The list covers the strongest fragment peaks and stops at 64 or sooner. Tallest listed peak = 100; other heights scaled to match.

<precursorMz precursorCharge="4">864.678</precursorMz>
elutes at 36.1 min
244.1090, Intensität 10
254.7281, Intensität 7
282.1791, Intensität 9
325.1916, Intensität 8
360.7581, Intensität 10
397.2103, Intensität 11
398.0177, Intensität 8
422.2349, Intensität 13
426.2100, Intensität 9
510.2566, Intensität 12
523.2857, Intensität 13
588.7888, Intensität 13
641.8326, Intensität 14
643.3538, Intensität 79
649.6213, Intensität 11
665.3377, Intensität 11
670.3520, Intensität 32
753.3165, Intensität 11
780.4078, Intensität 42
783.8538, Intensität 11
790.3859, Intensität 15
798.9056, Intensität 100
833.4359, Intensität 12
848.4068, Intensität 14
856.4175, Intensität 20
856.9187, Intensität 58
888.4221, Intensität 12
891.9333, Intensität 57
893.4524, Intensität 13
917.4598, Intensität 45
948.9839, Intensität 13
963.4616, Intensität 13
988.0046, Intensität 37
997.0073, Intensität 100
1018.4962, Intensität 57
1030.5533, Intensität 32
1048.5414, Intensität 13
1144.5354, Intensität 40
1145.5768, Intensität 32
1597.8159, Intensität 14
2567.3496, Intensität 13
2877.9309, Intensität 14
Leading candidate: TPPAGVFYQGWSATPIAN[Deamidated]GSLGHDIHHPRGDAK
Chance of being right: 0.90
Elemental formula: C155H227N45O46
Theoretical neutral mass: 3454.6807 Da
Intensity explained: 67%
Cleavages seen: 13 of 32
Order taken from the database: T1-V6, Y8-G10, W11-T14, P15-I16, G19-G22, P28-K33
Matched peaks: 244.1090 internal-GW, 282.1791 internal-PIA, 397.2103 internal-PIAN[Deamidated], 426.2100 internal-PRGD, 523.2857 b6, 641.8326 y11^2, 643.3538 y6, 670.3520 b7, 780.4078 y7, 790.3859 y15-NH3^2, 798.9056 y15^2, 856.4175 y16^2, 891.9333 y17^2, 917.4598 y8, 988.0046 y19-H2O^2, 997.0073 y19^2, 1018.4962 b10, 1030.5533 y9, 1145.5768 y10

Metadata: Digest: trypsin. Data were collected with HCD fragmentation on Q Exactive.